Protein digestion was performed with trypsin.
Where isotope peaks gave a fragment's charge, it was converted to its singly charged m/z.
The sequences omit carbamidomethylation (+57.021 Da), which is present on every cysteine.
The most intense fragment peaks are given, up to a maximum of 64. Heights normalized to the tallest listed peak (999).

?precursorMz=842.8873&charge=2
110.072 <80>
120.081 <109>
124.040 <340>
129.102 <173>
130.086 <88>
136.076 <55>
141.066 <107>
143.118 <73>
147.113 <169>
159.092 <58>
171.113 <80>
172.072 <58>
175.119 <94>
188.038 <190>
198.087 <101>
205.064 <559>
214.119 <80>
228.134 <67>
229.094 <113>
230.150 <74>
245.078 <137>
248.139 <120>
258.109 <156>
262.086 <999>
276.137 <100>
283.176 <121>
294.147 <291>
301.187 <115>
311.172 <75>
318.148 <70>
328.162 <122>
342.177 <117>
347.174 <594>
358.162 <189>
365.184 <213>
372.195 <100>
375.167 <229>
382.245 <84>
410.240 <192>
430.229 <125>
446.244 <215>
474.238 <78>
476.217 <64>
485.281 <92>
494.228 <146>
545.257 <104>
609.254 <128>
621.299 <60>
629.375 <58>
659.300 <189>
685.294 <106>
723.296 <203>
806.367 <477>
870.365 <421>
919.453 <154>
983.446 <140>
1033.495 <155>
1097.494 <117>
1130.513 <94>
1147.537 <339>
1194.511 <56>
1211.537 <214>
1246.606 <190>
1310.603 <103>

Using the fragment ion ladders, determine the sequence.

The precursor appears at m/z 842.8873 with charge 2+; its neutral mass is 1683.760 Da.

y series | from C-terminus | start H2O + H+ (19.018):
y1 147.113: +128.095 = K
y2 294.147: +147.034 = M(+15.99)
y3 365.184: +71.037 = A
y4 494.228: +129.044 = E
y5 609.254: +115.026 = D
y6 723.296: +114.042 = N
y7 870.365: +147.069 = F
y8 983.446: +113.081 = L/I
y9 1097.494: +114.048 = N
y10 1211.537: +114.043 = N
y11 1310.603: +99.066 = V
From the final y ion to the full peptide (MH+): 374.16 = a gap of unknown composition

For the b series, read from the N-terminus and start from a proton (1.007):
b2 205.064: +204.057 = perhaps G + M(+15.99) (order unknown)
b3 262.086: +57.022 = G
b4 375.167: +113.081 = L/I
b5 474.238: +99.071 = V

Putting the steps together: [204.057 Da]GLVNNLFNDEAM(+15.99)K. This is not a full sequence. Each L may be isoleucine.

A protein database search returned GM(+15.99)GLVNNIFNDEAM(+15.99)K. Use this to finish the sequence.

The gap of 204.057 is GM(+15.99), calculated 204.057.
The whole peptide comes to 1683.760 Da, against 1683.760 measured.

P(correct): 99%
Peak assignments: 147.113 = y1 | 294.147 = y2 | 365.184 = y3 | 494.228 = y4 | 609.254 = y5 | 723.296 = y6 | 870.365 = y7 | 983.446 = y8 | 1097.494 = y9 | 1211.537 = y10 | 1310.603 = y11 | 205.064 = b2 | 262.086 = b3 | 375.167 = b4 | 474.238 = b5 | 129.102 = y1-H2O | 130.086 = y1-NH3 | 230.150 = y2-CH4SO | 276.137 = y2-H2O | 301.187 = y3-CH4SO | 347.174 = y3-H2O | 430.229 = y4-CH4SO | 476.217 = y4-H2O | 545.257 = y5-CH4SO | 659.300 = y6-CH4SO | 806.367 = y7-CH4SO | 919.453 = y8-CH4SO | 1033.495 = y9-CH4SO | 1147.537 = y10-CH4SO | 1194.511 = y10-NH3 | 1246.606 = y11-CH4SO | 141.066 = b2-CH4SO | 198.087 = b3-CH4SO | 311.172 = b4-CH4SO | 410.240 = b5-CH4SO | 685.294 = b7-NH3 | 446.244 = a5 | 143.118 = internal GL-CO | 171.113 = internal GL | 214.119 = internal VN | 228.134 = internal NI | 229.094 = internal NN | 245.078 = internal DE | 318.148 = internal M(+15.99)GL | 328.162 = internal VNN | 342.177 = internal NNI | 120.081 = Imm-F